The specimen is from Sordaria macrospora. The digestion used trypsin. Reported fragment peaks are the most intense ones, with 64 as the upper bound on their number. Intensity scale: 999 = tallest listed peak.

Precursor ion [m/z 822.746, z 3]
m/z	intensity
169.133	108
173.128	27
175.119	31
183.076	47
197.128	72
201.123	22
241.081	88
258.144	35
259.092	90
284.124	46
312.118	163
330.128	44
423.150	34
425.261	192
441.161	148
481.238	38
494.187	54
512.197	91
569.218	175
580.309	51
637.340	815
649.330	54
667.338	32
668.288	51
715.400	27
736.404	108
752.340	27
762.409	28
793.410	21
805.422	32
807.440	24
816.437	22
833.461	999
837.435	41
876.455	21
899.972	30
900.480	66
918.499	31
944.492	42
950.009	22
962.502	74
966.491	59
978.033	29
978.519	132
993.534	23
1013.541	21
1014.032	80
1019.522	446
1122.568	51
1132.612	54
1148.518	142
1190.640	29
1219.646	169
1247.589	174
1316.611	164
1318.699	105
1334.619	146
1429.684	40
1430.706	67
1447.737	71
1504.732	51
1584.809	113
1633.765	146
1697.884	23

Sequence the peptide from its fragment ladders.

The precursor's neutral mass is 2465.216 Da, given m/z 822.746 and charge 3+.

Reading the y ions from the C-terminus, with water plus a proton (19.018) as the start:
y1 175.119: +156.101 = R
y3 425.261: +250.142 = a gap, perhaps H + L/I
y5 637.340: +212.079 = a gap, perhaps D + P
y6 736.404: +99.064 = V
y7 833.461: +97.057 = P
y8 962.502: +129.041 = E
y9 1019.522: +57.020 = G
y10 1132.612: +113.090 = L/I
y11 1219.646: +87.034 = S
y12 1318.699: +99.053 = V
y14 1584.809: +266.110 = a gap, perhaps E + H
y15 1697.884: +113.075 = L/I
Step from the last y ion to MH+: 768.34 = residues not identified by this step

b ladder, read from the N-terminal end, beginning with a proton (1.007):
b? 183.076: +182.069 = residues not identified by this step
b? 312.118: +129.042 = E
b? 441.161: +129.043 = E
b? 512.197: +71.036 = A
b? 569.218: +57.021 = G
b? 668.288: +99.070 = V
b? 1148.518: +480.230 = residues not identified by this step
b? 1247.589: +99.071 = V
b? 1334.619: +87.030 = S
b? 1504.732: +170.113 = a gap, perhaps A + V, or G + L/I
b? 1633.765: +129.033 = E

From b 668.288, y 1697.884 and the neutral mass: 101.06 = T

Partial sequence: (182.069 Da)EEAGVTL(266.110 Da)VSLGEPV(212.079 Da)(250.142 Da)R. Each L may be isoleucine.

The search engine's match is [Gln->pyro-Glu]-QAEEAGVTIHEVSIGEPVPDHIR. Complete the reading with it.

The gap of 182.069 is [Gln->pyro-Glu]-QA, calculated 182.069.
The gap of 266.110 is HE, calculated 266.102.
The gap of 212.079 is PD, calculated 212.080.
The gap of 250.142 is HI, calculated 250.143.
Total: 2465.219 Da calculated, 2465.216 Da from the precursor.

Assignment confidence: 0.99
Fragment annotation: int. PV-CO 169.133, int. VT-CO 173.128, y1 175.119, b2 183.076, int. PV 197.128, int. VT 201.123, int. EE-H2O 241.081, int. GVT 258.144, int. EE 259.092, a3 284.124, b3 312.118, int. AEE 330.128, b4-H2O 423.150, y3 425.261, b4 441.161, int. TIHE 481.238, b5-H2O 494.187, b5 512.197, b6 569.218, y5 637.340, b7 668.288, y6 736.404, y7-NH3 816.437, y7 833.461, y16²⁺ 899.972, y8-H2O 944.492, y8 962.502, y19²⁺ 1013.541, y9 1019.522, y10 1132.612, b11 1148.518, y11 1219.646, b12 1247.589, b13-H2O 1316.611, y12 1318.699, b13 1334.619, b14-H2O 1429.684, b15 1504.732, y14 1584.809, b16 1633.765, y15 1697.884